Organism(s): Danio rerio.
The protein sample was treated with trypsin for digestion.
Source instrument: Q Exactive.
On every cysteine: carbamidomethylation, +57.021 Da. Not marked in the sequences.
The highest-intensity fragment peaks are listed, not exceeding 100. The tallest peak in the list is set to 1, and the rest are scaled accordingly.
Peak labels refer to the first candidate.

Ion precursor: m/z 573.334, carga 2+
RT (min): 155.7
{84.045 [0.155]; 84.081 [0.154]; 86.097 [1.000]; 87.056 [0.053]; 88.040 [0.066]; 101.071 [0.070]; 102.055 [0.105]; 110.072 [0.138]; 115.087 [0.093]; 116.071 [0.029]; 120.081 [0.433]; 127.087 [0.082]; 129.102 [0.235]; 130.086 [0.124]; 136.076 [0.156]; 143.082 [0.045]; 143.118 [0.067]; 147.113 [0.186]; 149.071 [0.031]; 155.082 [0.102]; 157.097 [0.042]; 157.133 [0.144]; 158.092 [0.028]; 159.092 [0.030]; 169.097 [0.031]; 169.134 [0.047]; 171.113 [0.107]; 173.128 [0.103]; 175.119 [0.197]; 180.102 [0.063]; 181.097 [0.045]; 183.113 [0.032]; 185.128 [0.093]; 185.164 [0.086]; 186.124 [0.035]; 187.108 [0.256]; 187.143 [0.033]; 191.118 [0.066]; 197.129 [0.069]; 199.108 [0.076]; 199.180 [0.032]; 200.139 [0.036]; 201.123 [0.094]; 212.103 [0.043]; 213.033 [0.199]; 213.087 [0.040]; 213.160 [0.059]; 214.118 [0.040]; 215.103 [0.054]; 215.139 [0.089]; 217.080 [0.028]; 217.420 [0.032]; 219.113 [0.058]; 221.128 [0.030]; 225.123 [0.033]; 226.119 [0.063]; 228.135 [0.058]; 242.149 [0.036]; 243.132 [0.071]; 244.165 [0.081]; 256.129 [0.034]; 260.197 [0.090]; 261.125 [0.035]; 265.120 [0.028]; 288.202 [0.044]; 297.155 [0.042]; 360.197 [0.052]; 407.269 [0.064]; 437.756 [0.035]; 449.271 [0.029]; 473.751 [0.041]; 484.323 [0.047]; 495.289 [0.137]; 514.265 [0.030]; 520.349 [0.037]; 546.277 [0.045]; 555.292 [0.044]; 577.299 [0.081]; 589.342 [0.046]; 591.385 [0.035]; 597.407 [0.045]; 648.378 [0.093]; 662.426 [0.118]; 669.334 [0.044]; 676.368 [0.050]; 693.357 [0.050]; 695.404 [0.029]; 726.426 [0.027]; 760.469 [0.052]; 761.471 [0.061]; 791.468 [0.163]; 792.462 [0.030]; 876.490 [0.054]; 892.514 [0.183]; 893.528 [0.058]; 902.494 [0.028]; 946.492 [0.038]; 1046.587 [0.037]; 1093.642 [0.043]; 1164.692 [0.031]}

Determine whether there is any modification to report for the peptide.
No reportable modification.

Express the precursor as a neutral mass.
It is 1144.653 Da, since (m/z − 1.00728) × 2 gives that value.

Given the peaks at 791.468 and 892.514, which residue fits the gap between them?
Here the gap is 101.046, a match for threonine (T) with its residue mass of 101.048.

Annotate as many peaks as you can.
y1 = 147.113, y2 = 260.197, y3 = 407.269, y4 = 520.349, y5 = 591.385, y6 = 662.426, y7 = 791.468, y8 = 892.514, y9²⁺ = 495.289, y10 = 1046.587, b2 = 157.097, y1-NH3 = 130.086, y8-H2O²⁺ = 437.756, a2 = 129.102, int GPT = 256.129, immonium E-H2O = 84.045, immonium K-NH3 = 84.081, immonium L/I = 86.097, immonium E = 102.055, immonium F = 120.081

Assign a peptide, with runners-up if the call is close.
VGPTEAALFLK (confidence 99%)

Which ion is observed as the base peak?
The ion immonium L/I accounts for m/z 86.097: the immonium ion of leucine or isoleucine.